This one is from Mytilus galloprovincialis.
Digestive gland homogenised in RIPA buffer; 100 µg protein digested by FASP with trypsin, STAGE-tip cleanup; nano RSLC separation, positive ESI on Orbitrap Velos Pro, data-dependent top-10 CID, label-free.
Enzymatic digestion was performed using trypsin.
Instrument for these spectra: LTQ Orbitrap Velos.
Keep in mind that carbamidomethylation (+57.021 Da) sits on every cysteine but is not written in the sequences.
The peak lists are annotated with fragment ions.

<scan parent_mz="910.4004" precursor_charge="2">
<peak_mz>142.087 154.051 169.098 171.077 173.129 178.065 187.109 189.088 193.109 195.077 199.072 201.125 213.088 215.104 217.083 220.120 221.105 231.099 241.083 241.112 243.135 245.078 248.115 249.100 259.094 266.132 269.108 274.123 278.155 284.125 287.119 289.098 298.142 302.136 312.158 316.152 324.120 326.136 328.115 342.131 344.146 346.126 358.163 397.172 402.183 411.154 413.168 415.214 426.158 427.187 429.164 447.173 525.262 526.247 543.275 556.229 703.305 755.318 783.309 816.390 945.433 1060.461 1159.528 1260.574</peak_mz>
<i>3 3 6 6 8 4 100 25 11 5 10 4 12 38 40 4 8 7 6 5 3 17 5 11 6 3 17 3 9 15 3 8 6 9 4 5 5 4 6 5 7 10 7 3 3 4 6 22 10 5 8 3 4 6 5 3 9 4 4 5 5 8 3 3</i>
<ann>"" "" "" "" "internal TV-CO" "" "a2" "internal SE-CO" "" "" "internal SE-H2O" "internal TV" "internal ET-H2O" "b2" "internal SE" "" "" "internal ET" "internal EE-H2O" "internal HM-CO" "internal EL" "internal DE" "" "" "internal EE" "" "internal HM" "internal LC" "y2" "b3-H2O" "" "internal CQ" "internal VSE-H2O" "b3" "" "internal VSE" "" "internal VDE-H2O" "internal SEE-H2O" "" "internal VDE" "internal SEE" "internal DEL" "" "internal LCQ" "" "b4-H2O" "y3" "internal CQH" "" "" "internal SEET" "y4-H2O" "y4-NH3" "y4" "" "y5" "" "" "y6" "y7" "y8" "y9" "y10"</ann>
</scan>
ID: DVSEETVDELCQHMK (0.99)
PTMs: only the fixed ones | Elemental formula: C73H118N20O30S2 | Precursor error: +5.4 ppm | Share of listed intensity explained: 80% | Cleavages seen: 11 of 14 | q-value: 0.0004 | Taxon: Mytilus galloprovincialis